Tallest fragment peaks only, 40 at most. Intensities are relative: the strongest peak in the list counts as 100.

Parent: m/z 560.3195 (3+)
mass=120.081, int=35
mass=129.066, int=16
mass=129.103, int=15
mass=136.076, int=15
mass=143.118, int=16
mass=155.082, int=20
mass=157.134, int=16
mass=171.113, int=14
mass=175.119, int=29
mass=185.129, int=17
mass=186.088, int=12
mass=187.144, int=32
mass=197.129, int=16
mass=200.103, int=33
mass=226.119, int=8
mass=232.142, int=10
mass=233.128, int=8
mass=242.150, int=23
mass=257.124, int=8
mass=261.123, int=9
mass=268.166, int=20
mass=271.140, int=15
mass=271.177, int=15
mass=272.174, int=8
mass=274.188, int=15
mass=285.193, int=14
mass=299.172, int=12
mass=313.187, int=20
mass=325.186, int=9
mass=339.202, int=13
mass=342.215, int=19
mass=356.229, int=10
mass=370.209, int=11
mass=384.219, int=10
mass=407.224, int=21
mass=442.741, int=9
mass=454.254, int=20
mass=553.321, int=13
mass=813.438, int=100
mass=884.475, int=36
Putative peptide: AGALALGAGLAPYVHAAR
Chance of being right: 99%
Calculated mass: 1677.9315 Da
Precursor error: +3.1 ppm
Share of listed intensity explained: 63%
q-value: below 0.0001
Precursor neutral mass: 1677.937 Da
Fragment matches:
mass=120.081, int=35, ann=n/a
mass=129.066, int=16, ann=b_2
mass=129.103, int=15, ann=n/a
mass=136.076, int=15, ann=imm(Y)
mass=143.118, int=16, ann=internal-LG-CO
mass=155.082, int=20, ann=n/a
mass=157.134, int=16, ann=internal-AL-CO
mass=171.113, int=14, ann=internal-LG
mass=175.119, int=29, ann=y_1
mass=185.129, int=17, ann=internal-AL
mass=186.088, int=12, ann=internal-GAG
mass=187.144, int=32, ann=n/a
mass=197.129, int=16, ann=n/a
mass=200.103, int=33, ann=b_3
mass=226.119, int=8, ann=n/a
mass=232.142, int=10, ann=n/a
mass=233.128, int=8, ann=internal-PY-CO
mass=242.150, int=23, ann=internal-GAL
mass=257.124, int=8, ann=n/a
mass=261.123, int=9, ann=internal-PY
mass=268.166, int=20, ann=n/a
mass=271.140, int=15, ann=n/a
mass=271.177, int=15, ann=n/a
mass=272.174, int=8, ann=n/a
mass=274.188, int=15, ann=n/a
mass=285.193, int=14, ann=a_4
mass=299.172, int=12, ann=internal-LGAG
mass=313.187, int=20, ann=b_4
mass=325.186, int=9, ann=n/a
mass=339.202, int=13, ann=internal-GLAP
mass=342.215, int=19, ann=n/a
mass=356.229, int=10, ann=n/a
mass=370.209, int=11, ann=n/a
mass=384.219, int=10, ann=n/a
mass=407.224, int=21, ann=y_7^2+
mass=442.741, int=9, ann=y_8^2+
mass=454.254, int=20, ann=y_4
mass=553.321, int=13, ann=y_5
mass=813.438, int=100, ann=y_7
mass=884.475, int=36, ann=y_8

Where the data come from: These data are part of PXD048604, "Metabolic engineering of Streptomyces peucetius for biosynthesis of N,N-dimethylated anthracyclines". Source organism: Streptomyces peucetius subsp. caesius. Enzyme: trypsin. Instrument: Q Exactive HF; fragmentation: HCD.